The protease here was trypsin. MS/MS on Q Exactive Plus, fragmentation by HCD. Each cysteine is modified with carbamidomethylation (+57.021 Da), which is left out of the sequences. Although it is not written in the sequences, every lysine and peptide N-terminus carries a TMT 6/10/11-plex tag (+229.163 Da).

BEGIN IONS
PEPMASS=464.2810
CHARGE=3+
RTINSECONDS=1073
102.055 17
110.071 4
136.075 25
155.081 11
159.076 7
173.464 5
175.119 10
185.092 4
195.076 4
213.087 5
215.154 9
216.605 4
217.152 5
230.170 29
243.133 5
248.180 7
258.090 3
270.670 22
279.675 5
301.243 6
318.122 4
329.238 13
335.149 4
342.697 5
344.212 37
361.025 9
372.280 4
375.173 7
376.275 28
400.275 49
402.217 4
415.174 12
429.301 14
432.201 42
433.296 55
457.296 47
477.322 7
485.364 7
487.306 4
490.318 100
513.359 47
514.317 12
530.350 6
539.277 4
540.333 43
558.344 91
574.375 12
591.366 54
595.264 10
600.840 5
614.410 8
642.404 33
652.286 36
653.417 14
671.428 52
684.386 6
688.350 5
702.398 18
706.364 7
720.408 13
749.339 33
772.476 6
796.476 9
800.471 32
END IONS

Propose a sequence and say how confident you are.
NITLETGGK
Confidence in the match: 0.99

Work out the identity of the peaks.
imm(E) (102.055), int(TG) (159.076), y(2)^2 (217.152), tag ion (230.170), int(LE) (243.133), b(1) (344.212), y(1) (376.275), a(2) (429.301), y(2) (433.296), b(2) (457.296), y(3) (490.318), a(3) (530.350), b(3)-H2O (540.333), b(3) (558.344), y(4) (591.366), b(4)-H2O (653.417), b(4) (671.428), y(5)-H2O (702.398), y(5) (720.408), a(5) (772.476), b(5) (800.471)
Probably mixed in: VALEPGYPCR (3+), giving y(1) (175.119), y(2) (335.149), b(2) (400.275), y(3) (432.201), b(3) (513.359), y(4) (595.264), b(4) (642.404), y(5) (652.286), y(6) (749.339), b(6) (796.476)